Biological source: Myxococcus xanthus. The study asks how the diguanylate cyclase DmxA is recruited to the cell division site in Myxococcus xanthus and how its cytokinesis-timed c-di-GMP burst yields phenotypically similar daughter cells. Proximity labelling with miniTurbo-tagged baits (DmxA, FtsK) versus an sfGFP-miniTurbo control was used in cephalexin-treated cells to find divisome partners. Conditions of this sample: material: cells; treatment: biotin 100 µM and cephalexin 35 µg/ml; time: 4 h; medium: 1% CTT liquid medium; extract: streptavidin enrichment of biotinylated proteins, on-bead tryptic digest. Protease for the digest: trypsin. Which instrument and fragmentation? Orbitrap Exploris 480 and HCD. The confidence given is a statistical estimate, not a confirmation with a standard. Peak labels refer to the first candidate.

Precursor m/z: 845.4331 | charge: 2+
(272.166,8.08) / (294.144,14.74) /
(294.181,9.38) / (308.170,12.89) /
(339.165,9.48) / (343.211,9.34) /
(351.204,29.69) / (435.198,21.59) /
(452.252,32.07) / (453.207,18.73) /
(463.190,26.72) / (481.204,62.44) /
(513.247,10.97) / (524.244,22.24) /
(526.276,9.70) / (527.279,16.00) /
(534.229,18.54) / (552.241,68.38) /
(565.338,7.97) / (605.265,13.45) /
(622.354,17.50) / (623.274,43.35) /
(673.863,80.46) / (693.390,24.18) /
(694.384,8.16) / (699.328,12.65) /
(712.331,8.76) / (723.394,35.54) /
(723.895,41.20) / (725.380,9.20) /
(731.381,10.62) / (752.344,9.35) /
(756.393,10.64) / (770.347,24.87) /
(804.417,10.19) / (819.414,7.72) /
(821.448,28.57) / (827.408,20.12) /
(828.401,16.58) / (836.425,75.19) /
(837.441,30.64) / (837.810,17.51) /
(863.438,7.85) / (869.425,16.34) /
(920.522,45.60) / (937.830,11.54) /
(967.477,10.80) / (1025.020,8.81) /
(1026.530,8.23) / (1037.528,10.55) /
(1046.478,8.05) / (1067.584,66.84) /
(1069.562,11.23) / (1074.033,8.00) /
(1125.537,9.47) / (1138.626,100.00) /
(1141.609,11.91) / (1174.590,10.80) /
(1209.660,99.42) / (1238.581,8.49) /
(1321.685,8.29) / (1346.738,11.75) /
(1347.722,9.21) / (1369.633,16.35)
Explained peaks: y(2) +FK = 294.181; y(3) +G = 351.204; y(4) +T = 452.252; y(5) +L = 565.338; y(6) +G = 622.354; y(7) +A = 693.390; y(8) +Q = 821.448; y(9) +V = 920.522; y(10) +F = 1067.584; y(11) +A = 1138.626; y(12) +A = 1209.660; y(13) +H = 1346.738; y(13)^2 = 673.863; y(14)^2 +V = 723.394; b(4) = 481.204; b(5) +A = 552.241; b(6) +A = 623.274; b(7) +F = 770.347; b(8) +V = 869.425; b(11) +QAG = 1125.537; y(8)-17 = 804.417; b(4)-18 = 463.190; b(5)-18 = 534.229; b(6)-18 = 605.265; b(7)-18 = 752.344; a(4) = 453.207; a(5) = 524.244; parent-18^2 = 836.425; internal VHA = 308.170; y(14)^2 iso1 = 723.895
Proposed peptide: EDVHAAFVQAGLTGFK
Estimated confidence: confident
Modifications: none | Elemental formula: C77H116N20O23 | Precursor mass error: -0.3 ppm | Explained intensity: 73% | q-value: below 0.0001 | Neutral mass: 1688.852 Da